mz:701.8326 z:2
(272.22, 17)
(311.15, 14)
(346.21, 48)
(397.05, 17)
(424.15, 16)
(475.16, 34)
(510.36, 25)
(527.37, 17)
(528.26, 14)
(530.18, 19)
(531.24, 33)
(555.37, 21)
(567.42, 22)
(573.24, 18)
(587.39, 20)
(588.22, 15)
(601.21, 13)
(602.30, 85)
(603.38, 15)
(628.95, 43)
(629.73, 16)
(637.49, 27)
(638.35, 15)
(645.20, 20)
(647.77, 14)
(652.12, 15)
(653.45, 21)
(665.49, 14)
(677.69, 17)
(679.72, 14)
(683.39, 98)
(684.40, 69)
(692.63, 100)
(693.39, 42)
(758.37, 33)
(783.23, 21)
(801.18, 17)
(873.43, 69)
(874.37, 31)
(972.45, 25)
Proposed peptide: GSGGGDVDGVASTAPR (confident, 99%)
Chemical formula: C55H91N19O24 | Calculated mass: 1401.6484 Da | Precursor mass error: +1.6 ppm | Bonds covered: 7 of 15 | Protein: C2 domain-containing protein (CHLRE_03g202449v5, A0A2K3DZQ1) | Protein's organism: Chlamydomonas reinhardtii | Precursor neutral mass: 1401.651 Da | Stretches of unproven order: G1-G3, G4-D6, G9-V10, S12-A14, P15-R16
Peaks accounted for: y2 at 272.22, y5 at 531.24, y6 at 602.30, y8 at 758.37, y9 at 873.43, y10 at 972.45, y13 2+ at 601.21, b7 at 530.18, b8 at 645.20, b10 at 801.18, y7-H2O at 683.39, b10-H2O at 783.23, p-H2O 2+ at 692.63, y6 isotope at 603.38, y9 isotope at 874.37

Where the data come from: Sample species: Chlamydomonas reinhardtii. Recorded for this sample: run type: fraction series; strain: UTEX 2337 (cell wall-less); material: whole cells; extract: nuclear extract (CelLytic PN kit); method: size exclusion fractionation (BioSep-SEC-s4000), Orbitrap Fusion; fraction: 14. Digestion protease: trypsin. Low-resolution MS/MS; allow 0.5 m/z on fragment masses.